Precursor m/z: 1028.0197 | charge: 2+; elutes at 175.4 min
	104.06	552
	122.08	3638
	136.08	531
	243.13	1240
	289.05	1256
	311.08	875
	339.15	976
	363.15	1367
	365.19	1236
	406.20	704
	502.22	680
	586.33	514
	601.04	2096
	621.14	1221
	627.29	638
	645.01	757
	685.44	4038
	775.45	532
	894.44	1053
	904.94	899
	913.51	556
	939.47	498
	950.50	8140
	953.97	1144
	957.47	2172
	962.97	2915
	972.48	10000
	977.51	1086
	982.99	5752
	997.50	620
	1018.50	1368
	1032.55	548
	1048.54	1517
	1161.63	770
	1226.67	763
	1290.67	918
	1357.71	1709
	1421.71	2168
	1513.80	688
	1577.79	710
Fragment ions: [(775.45, "y6"), (977.51, "y8 +SD"), (1048.54, "y9 +A"), (1161.63, "y10 +L"), (1290.67, "y11 +E"), (1421.71, "y12 +M"), (1577.79, "y14 +GV"), (243.13, "b2 +LE"), (406.20, "b3 +Y"), (913.51, "y8-64"), (1226.67, "y11-64"), (1357.71, "y12-64"), (1513.80, "y14-64"), (1018.50, "prec-18^2"), (136.08, "Y immonium")]
Peptide: LEYAGVMELASDVQLM[Oxidation]LR at M+1
P(correct): 0.99
Mods: oxidation on M16; Formula: C89H148N22O29S2; Explained intensity: 22%; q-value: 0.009; Residues the ladder does not order: L1-E2, G5-V6, S11-D12, V13-R18

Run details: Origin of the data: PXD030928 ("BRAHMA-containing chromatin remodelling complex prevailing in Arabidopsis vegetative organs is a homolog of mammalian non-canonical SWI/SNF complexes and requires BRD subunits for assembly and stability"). Source species: Arabidopsis thaliana. 14-day-old seedlings grown in liquid half-strength MS; GFP-Trap agarose immunoprecipitation, on-bead trypsin digestion; Evosep One with EV-106 C18 column, 88 min gradient, Orbitrap Exploris 480, data-dependent acquisition with HCD fragmentation. Conditions of this sample: strain: Col-0; extract: GFP-Trap immunoprecipitate, on-bead tryptic digest. Protein cleavage by trypsin. Measurements were performed with Orbitrap Exploris 480 as the instrument.